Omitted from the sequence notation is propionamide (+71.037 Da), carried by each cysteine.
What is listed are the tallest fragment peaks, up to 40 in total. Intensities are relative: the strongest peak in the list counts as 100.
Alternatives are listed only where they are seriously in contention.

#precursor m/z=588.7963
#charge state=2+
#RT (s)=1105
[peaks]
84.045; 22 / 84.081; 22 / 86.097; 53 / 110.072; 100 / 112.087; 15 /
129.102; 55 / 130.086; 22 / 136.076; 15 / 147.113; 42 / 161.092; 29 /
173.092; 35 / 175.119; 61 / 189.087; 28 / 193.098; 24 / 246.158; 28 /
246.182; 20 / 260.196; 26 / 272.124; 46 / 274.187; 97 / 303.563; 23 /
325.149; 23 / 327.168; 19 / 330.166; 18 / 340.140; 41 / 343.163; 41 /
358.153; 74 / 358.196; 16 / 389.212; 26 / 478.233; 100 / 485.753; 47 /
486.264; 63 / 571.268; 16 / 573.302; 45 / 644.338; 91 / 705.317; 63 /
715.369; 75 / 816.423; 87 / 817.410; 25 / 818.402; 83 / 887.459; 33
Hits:
- TSTATAASPN[Deamidated]VR (confident)
Modifications: deamidation on N10
Calculated mass: 1175.5782 Da
Precursor mass error: -0.2 ppm
Bonds covered: 10 of 11
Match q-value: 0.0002
Measured neutral mass: 1175.578 Da
Annotation: 274.187 (y2), 644.338 (y6), 816.423 (y8), 715.369 (y7), 486.264 (y4), 175.119 (y1), 485.753 (y10-18^2), 272.124 (b3-18), 573.302 (y5), 343.163 (b4-18), 173.092 (int. TA), 887.459 (y9), 161.092 (a2), 189.087 (b2), 389.212 (y3), 327.168 (int. AASP), 358.196 (y7^2), 112.087 (imm(R-17))

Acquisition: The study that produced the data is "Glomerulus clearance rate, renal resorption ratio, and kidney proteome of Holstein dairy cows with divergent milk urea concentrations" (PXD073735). The sample under study is from Bos taurus. Recorded for this sample: strain: German Holstein; material: kidney cortex and medulla; medium: total mixed ration, 15% crude protein. enzyme=trypsin. Acquisition instrument: Q Exactive HF.